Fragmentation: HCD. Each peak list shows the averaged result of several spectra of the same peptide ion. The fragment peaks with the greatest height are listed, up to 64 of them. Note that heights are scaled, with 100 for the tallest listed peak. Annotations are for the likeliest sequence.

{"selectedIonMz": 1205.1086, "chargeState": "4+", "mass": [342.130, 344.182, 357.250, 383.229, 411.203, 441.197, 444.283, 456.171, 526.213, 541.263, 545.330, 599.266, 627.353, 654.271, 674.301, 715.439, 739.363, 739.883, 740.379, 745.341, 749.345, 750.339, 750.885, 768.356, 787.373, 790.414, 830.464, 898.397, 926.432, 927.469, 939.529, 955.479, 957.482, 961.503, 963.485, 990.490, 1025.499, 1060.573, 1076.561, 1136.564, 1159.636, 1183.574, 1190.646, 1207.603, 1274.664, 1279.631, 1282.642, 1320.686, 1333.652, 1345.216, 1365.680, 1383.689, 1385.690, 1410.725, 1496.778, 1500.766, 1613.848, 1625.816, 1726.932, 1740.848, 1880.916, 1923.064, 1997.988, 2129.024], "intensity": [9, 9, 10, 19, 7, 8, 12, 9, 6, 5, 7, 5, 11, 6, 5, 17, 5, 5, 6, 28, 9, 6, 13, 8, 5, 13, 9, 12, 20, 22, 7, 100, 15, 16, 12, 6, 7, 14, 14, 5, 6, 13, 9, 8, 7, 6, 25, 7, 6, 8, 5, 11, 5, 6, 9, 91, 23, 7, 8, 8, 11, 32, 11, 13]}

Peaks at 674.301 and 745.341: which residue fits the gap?
Gap 71.040: alanine (A), residue mass 71.037.

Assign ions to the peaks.
y3 = 357.250; y4 = 444.283; y5 = 545.330; y7 = 715.439; y8 = 830.464; y9 = 961.503; y10 = 1060.573; y11 = 1159.636; y12 = 1274.664; y14 = 1500.766; y14^2 = 750.885; y15 = 1613.848; y16 = 1726.932; y18 = 1923.064; y25^2 = 1345.216; y26^2 = 1410.725; b5 = 674.301; b6 = 745.341; b8 = 955.479; b10 = 1183.574; b11 = 1282.642; b12 = 1383.689; b13 = 1496.778; b14 = 1625.816; b15 = 1740.848; b18 = 1997.988; b19 = 2129.024; y13-H2O = 1385.690; b12-H2O = 1365.680; b13-H2O^2 = 739.883; b13-NH3^2 = 740.379; b17-H2O = 1880.916; b18-H2O^2 = 990.490; int. PED = 342.130; int. TLE = 344.182; int. PEDV = 441.197; int. PDDQ = 456.171; int. PTPDD = 526.213; int. PTPDDQ = 654.271

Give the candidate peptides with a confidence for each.
Q(pyro)RYWGAPIPMVTLEDGTVMPTPDDQLPVILPEDVVMDGITSPIK [very high, 99%]

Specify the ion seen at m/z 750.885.
m/z: 750.885 | Ion: y14^2 | Description: the last 14 residues (PEDVVMDGITSPIK), charge 2+

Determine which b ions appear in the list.
b5, b6, b8, b10, b11, b12, b13, b14, b15, b18 and b19.